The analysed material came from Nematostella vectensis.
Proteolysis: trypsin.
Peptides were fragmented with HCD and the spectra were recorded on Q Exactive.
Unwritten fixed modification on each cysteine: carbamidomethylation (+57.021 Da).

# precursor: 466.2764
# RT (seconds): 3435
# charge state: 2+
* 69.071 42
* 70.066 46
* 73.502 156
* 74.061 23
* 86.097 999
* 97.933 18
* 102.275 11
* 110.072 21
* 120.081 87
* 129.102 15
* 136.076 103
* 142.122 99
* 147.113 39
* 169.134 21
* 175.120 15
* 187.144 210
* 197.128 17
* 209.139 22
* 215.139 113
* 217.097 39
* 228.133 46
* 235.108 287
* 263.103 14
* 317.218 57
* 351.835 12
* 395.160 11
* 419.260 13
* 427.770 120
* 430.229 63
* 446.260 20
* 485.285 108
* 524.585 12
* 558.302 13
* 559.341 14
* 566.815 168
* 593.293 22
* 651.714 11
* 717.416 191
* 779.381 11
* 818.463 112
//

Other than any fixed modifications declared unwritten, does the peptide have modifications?
No.

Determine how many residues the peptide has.
A total of 9 residues.

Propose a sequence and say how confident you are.
ITGTIEGLK
Confidence: confident, 99%

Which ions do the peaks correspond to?
T immonium at 74.061 | L/I immonium at 86.097 | y1-H2O at 129.102 | y1 at 147.113 | a2 at 187.144 | b2-H2O at 197.128 | b2 at 215.139 | y3 at 317.218 | y4 at 446.260 | y5 at 559.341 | y7 at 717.416 | y8 at 818.463

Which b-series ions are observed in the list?
b2.

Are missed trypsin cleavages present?
The peptide contains none.

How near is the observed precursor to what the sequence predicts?
Calc. m/z 466.2766, error -0.4 ppm.